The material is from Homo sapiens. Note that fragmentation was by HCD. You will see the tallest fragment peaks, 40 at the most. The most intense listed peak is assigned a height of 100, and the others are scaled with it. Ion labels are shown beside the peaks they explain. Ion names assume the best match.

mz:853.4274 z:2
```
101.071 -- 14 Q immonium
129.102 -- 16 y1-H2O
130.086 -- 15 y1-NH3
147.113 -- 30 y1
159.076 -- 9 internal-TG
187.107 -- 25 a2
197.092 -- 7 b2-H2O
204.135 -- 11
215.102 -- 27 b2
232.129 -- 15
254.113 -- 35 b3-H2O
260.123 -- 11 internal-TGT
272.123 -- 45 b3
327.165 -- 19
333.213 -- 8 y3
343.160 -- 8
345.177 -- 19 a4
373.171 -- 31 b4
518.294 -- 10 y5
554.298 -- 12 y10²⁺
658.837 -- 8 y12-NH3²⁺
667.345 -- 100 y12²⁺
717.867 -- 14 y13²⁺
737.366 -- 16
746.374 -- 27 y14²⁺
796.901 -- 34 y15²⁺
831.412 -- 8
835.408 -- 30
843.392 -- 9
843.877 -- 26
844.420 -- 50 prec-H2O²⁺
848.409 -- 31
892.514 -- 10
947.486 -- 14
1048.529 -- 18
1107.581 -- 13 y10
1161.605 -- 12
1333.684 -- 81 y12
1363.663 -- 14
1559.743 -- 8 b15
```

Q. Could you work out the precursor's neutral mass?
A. Applying (m/z − 1.00728) × 2 yields 1704.840 Da.

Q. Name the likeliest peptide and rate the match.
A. (+42.01)-ATGTPESQARFGQSVK
Confidence in the match: near certain, 99%

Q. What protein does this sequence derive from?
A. BLOC-1-related complex subunit 7 (BORCS7, Q96B45), residues 3 to 18.

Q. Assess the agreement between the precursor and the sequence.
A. m/z (calc) = 853.4288; error = -1.7 ppm.